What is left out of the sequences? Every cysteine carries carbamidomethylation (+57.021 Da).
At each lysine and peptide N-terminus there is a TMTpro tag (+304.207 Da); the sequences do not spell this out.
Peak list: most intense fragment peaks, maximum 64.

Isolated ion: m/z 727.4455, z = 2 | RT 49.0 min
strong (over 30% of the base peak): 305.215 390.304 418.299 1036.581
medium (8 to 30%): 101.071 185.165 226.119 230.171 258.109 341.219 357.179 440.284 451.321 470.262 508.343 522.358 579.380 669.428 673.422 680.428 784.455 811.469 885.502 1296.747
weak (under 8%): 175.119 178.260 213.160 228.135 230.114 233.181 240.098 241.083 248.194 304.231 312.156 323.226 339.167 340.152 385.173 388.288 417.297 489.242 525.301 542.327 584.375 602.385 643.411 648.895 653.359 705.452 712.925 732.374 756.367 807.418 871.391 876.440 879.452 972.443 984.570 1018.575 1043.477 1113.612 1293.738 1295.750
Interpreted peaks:
ion	m/z
y1 +K	451.32
y2 +G	508.34
y3 +A	579.38
y4 +T	680.43
y5 +M	811.47
y7 +PQ	1036.58
b1 +I	418.30
b3 +PQ	643.41
y7-H2O	1018.58
a1	390.30
int(PQ)	226.12
int(TAG)	230.11
imm(Q)	101.07
intact tag	305.22
Candidate peptides:
* IPQMTAGK [90%]
Chemical formula: C52[13C]14H114N12[15N]4O17S; Calculated monoisotopic mass: 1452.8620 Da; Precursor error: +10.0 ppm; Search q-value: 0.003; Protein: Long-chain specific acyl-CoA dehydrogenase, mitochondrial (Acadl, P51174); Species: Mus musculus; Precursor neutral mass: 1452.876 Da; Termini: one end was not made by the enzyme; Order taken from the database: P2-Q3

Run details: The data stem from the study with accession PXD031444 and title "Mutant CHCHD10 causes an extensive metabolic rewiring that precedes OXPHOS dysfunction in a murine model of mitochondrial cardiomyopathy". Species: Mus musculus. Sample details: material: heart. The peptides result from digestion with trypsin. The instrument was Orbitrap Fusion Lumos, and the fragmentation method was HCD.